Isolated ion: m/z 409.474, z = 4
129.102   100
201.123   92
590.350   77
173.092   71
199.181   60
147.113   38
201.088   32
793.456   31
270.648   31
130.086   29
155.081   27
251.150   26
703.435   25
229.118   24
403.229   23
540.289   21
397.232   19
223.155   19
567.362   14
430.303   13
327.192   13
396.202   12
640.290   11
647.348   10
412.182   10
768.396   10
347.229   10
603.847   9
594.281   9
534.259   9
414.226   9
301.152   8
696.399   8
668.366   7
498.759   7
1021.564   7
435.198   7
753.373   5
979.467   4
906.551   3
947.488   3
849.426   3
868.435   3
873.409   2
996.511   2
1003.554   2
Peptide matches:
* AEVEGKDLPEHAVLK (confident, 99%)
Chemical formula: C72H119N19O24; Calculated mass: 1633.8675 Da; Backbone bonds with an ion: 10 of 14; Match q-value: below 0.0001; Protein match: Heterogeneous nuclear ribonucleoprotein U (Hnrnpu, Q8VEK3); Protein positions: 597-611; Neutral mass: 1633.867 Da; Order taken from the database: A1-E2, G5-K6, A12-L14
Peak assignments: 129.102 (y1-H2O), 173.092 (a2), 147.113 (y1), 201.088 (b2), 793.456 (y7), 130.086 (y1-NH3), 397.232 (y7^2+), 567.362 (y5), 430.303 (y4), 647.348 (int(PEHAVL)), 603.847 (y11^2+), 594.281 (b11-H2O^2+), 301.152 (int(GKD)), 696.399 (y6), 668.366 (y12^2+), 1021.564 (y9), 435.198 (int(PEHA)), 906.551 (y8), 1003.554 (y9-H2O)
Further peaks fit a co-eluting peptide: HLYTKDIDIHEVR [z=4] - 251.150 (b2), 403.229 (y3), 540.289 (y4), 768.396 (y6), 996.511 (y8)

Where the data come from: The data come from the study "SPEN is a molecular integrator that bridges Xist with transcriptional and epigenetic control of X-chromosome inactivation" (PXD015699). This sample is of Mus musculus origin. enzyme=trypsin. Instrument and fragmentation method: Q Exactive HF-X, HCD.